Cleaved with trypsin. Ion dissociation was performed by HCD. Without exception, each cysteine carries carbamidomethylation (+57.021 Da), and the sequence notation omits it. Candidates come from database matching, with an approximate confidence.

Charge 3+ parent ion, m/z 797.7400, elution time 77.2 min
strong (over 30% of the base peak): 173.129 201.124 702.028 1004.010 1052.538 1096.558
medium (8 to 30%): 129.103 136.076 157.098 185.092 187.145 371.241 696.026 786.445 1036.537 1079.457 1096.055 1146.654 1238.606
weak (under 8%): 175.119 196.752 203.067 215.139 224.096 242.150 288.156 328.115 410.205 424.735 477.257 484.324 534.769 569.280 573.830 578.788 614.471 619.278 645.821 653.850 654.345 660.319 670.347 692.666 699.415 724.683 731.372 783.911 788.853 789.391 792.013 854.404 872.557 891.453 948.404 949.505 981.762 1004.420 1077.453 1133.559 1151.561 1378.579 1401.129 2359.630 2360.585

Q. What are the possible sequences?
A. SLSPPQSQSKLSDSYSNTLPVR
Assignment confidence: 90%
Other candidates: none

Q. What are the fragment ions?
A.
mz,ion
175.119,y1+
371.241,y3+
484.324,y4+
699.415,y6+
786.445,y7+
949.505,y8+
1036.537,y9+
1151.561,y10+
1238.606,y11+
783.911,y14++
891.453,y16++
1004.010,y18++
1052.538,y19++
702.028,y19+++
1096.055,y20++
201.124,b2+
288.156,b3+
1133.559,y10-H2O+
173.129,a2+
157.098,internal SP-CO
185.092,internal SP
187.145,internal TL-CO
203.067,internal SD
215.139,internal TL
410.205,internal SPPQ
136.076,Imm-Y
1096.558,y20++ M+1